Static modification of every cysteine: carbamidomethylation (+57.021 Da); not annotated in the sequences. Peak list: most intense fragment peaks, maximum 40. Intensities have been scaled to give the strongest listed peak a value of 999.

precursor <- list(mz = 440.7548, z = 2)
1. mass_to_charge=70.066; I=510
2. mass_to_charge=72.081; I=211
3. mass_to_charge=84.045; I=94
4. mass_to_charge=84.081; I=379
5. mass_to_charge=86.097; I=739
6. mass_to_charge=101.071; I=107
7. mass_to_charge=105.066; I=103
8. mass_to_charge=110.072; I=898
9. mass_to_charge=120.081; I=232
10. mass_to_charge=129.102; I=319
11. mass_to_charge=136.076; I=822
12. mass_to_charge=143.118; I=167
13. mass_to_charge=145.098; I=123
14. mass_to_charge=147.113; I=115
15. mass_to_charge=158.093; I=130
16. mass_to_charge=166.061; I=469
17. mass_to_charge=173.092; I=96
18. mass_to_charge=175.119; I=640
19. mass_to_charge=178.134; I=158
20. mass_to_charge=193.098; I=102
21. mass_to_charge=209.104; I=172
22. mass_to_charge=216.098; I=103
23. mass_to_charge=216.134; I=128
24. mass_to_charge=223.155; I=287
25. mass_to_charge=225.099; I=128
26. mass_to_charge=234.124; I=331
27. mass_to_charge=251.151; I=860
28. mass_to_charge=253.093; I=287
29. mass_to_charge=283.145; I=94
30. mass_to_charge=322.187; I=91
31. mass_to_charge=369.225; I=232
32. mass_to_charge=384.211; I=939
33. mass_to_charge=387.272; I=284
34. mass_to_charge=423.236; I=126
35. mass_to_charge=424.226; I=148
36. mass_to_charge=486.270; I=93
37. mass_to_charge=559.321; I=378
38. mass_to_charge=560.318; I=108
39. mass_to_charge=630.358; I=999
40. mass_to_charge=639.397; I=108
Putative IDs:
1) LHAGDVIR, 0.99
Elemental formula: C38H65N13O11 | Precursor mass error: +2.7 ppm | Cleavages seen: 5 of 7 | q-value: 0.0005 | Protein match: endopeptidase La (OGH68_24330, A0ABY6IBA6) | Location: 156-163 | Residues the ladder does not order: G4-D5, V6-I7
Matched peaks:
ion	m/z
y6+	630.358
y7++	384.211
imm(H)	110.072
b2+	251.151
imm(L/I)	86.097
y1+	175.119
y5+	559.321
a2+	223.155
y3+	387.272
imm(V)	72.081
int HA	209.104
y1-NH3+	158.093
b3+	322.187

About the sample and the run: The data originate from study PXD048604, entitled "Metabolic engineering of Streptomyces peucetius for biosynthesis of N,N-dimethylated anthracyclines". Species sampled: Streptomyces peucetius subsp. caesius. The protein sample was treated with trypsin for digestion. Instrument and fragmentation method: Q Exactive HF, HCD.